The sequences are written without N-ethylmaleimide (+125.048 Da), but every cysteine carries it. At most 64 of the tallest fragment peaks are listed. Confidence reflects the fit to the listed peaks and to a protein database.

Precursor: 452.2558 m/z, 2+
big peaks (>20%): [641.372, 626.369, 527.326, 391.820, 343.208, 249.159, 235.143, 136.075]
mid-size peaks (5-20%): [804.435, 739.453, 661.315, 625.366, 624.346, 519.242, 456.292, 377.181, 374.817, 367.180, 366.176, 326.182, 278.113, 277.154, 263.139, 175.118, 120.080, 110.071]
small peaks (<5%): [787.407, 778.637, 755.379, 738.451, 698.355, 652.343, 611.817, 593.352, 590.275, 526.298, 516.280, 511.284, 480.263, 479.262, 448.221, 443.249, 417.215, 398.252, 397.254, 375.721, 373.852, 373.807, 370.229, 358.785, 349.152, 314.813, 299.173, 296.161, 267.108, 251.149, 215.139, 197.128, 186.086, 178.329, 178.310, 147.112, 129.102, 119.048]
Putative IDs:
  VYNALPAR (0.99)
Molecular formula: C41H66N12O11
Error: -0.4 ppm
Matched intensity: 56%
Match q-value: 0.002
Neutral mass: 902.497 Da
Specificity: one end was not made by the enzyme
Fragment annotation: 175.118 = y1, 343.208 = y3, 456.292 = y4, 527.326 = y5, 641.372 = y6, 804.435 = y7, 263.139 = b2, 377.181 = b3, 448.221 = b4, 326.182 = y3-NH3, 624.346 = y6-NH3, 787.407 = y7-NH3, 235.143 = a2, 443.249 = p-H2O^2+, 186.086 = internal-NA, 278.113 = internal-YN, 299.173 = internal-NAL, 349.152 = internal-YNA, 136.075 = immonium Y

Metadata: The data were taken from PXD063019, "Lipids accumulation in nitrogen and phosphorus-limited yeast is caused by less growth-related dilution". The study's record names Yarrowia lipolytica and Rhodotorula toruloides. Conditions of this sample: strain: IFO0880; material: cells; method: label-free data-dependent acquisition, Orbitrap Fusion Lumos. Enzyme used for proteolysis: trypsin. The experiment used HCD for fragmentation.